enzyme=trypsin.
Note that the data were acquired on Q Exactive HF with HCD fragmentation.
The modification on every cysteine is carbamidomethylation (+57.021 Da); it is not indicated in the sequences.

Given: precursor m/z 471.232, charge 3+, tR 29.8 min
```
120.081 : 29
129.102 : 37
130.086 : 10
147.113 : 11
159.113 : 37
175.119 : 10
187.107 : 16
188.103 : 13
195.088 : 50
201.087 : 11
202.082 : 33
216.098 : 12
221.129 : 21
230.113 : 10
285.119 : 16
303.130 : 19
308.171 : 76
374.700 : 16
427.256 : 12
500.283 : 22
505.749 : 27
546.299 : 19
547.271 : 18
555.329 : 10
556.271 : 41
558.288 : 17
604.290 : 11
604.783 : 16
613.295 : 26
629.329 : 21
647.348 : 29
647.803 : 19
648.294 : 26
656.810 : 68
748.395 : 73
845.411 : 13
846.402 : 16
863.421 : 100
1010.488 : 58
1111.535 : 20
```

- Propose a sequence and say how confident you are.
  VSNTFDTTNREK (0.99)

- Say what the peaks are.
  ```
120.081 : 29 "Imm-F"
129.102 : 37 "y1-H2O"
130.086 : 10 "y1-NH3"
147.113 : 11 "y1"
159.113 : 37 "a2"
175.119 : 10 "unknown"
187.107 : 16 "b2"
188.103 : 13 "internal-NT-CO"
195.088 : 50 "unknown"
201.087 : 11 "unknown"
202.082 : 33 "internal-SN"
216.098 : 12 "internal-NT"
221.129 : 21 "unknown"
230.113 : 10 "unknown"
285.119 : 16 "internal-SNT-H2O"
303.130 : 19 "internal-SNT"
308.171 : 76 "unknown"
374.700 : 16 "y6(2+)"
427.256 : 12 "unknown"
500.283 : 22 "unknown"
505.749 : 27 "y8(2+)"
546.299 : 19 "y4"
547.271 : 18 "y9-H2O(2+)"
555.329 : 10 "unknown"
556.271 : 41 "y9(2+)"
558.288 : 17 "unknown"
604.290 : 11 "y10-H2O(2+)"
604.783 : 16 "y10-NH3(2+)"
613.295 : 26 "y10(2+)"
629.329 : 21 "unknown"
647.348 : 29 "y5"
647.803 : 19 "y11-H2O(2+)"
648.294 : 26 "y11-NH3(2+)"
656.810 : 68 "y11(2+)"
748.395 : 73 "y6"
845.411 : 13 "y7-H2O"
846.402 : 16 "y7-NH3"
863.421 : 100 "y7"
1010.488 : 58 "y8"
1111.535 : 20 "y9"
```

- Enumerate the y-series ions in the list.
  y1, y4, y5, y6, y7, y8, y9, y10 and y11.

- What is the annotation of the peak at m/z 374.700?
  m/z 374.700 represents y6(2+), namely the last 6 residues (TTNREK), charge 2+.